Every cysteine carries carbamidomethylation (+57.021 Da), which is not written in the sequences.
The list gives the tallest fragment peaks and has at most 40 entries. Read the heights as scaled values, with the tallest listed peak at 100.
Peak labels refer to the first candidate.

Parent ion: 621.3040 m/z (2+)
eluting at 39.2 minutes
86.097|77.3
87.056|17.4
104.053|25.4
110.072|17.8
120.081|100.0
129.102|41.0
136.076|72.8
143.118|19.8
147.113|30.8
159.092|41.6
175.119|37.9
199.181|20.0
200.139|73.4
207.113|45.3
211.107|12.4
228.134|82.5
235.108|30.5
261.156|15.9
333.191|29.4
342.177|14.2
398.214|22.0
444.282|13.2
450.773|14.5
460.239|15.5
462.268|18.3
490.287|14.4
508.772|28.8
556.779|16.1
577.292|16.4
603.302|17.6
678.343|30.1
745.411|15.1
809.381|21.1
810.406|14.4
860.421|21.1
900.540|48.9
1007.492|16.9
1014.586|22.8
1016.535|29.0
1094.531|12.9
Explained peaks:
147.113 y1
261.156 y2
398.214 y3
745.411 y6
860.421 y7
1007.492 y8
1094.531 y9
235.108 b2
129.102 y1-18
207.113 a2
87.056 imm(N)
110.072 imm(H)
120.081 imm(F)
Rank 1: FSFDTFVHNK
Est. probability: 99%
Matched intensity: 32% | Bonds covered: 7 of 9 | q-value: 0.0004 | Taxon: Psylliodes chrysocephalus

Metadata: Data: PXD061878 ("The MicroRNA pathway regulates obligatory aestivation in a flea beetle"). The specimen is from Psylliodes chrysocephalus. Sample details: material: whole body, adult females (pool of 4). The digesting enzyme was trypsin. Spectra were recorded on Q Exactive using HCD fragmentation.